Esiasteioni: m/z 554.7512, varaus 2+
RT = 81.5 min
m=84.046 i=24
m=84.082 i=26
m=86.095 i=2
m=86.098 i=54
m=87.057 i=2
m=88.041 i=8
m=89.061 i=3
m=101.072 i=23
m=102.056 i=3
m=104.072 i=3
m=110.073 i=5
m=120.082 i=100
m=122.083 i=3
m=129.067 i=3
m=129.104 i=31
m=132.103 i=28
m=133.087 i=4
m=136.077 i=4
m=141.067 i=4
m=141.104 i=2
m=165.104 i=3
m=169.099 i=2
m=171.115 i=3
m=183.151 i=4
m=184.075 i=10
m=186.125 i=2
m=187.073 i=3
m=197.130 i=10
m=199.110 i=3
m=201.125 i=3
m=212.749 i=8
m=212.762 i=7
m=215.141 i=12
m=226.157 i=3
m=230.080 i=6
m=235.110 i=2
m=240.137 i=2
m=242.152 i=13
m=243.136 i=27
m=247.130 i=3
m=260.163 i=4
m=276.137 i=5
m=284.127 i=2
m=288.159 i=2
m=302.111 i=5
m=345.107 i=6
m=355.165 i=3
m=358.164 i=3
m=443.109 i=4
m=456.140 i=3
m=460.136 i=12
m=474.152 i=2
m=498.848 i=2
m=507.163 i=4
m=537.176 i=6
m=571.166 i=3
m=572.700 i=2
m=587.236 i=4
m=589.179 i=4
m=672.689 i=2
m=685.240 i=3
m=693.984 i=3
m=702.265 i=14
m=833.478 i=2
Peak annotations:
* 132.103 = y(1)+
* 260.163 = y(2)+
* 243.136 = b(2)+
* 358.164 = b(3)+
* 587.236 = b(5)+
* 702.265 = b(6)+
* 242.152 = y(2)-H2O+
* 685.240 = b(6)-NH3+
* 215.141 = a(2)+
* 230.080 = int(DN)
* 276.137 = int(FQ)
* 345.107 = int(DND)
* 460.136 = int(DNDD)
* 474.152 = int(EDND)
* 84.046 = imm E-H2O
* 86.098 = imm L/I
* 87.057 = imm N
* 88.041 = imm D
* 101.072 = imm Q
* 102.056 = imm E
* 120.082 = imm F
Assignment: IEDNDDFQL - 0.99
Elemental formula: C47H69N11O20; Calculated monoisotopic mass: 1107.4720 Da; Precursor error: +14.3 ppm; Protein: Shugoshin 2 (SGO2, Q562F6); Organism: Homo sapiens; Precursor neutral mass: 1107.488 Da; Order not fixed by the main ion series: I1-E2, N4-D5

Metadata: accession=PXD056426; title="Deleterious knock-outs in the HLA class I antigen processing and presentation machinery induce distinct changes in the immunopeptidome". Sample: Homo sapiens. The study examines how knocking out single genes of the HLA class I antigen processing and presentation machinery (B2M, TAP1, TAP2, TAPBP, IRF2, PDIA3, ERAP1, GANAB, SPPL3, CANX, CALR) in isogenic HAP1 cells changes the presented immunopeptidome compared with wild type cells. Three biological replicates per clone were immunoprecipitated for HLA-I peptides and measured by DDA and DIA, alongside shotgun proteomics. Conditions of this sample: strain: HAP1; material: cultured cells; extract: HLA class I immunopeptides (W6/32 immunoprecipitation). A protease was not used on the sample before the peptides were measured. Instrument: Q Exactive HF; fragmentation: HCD.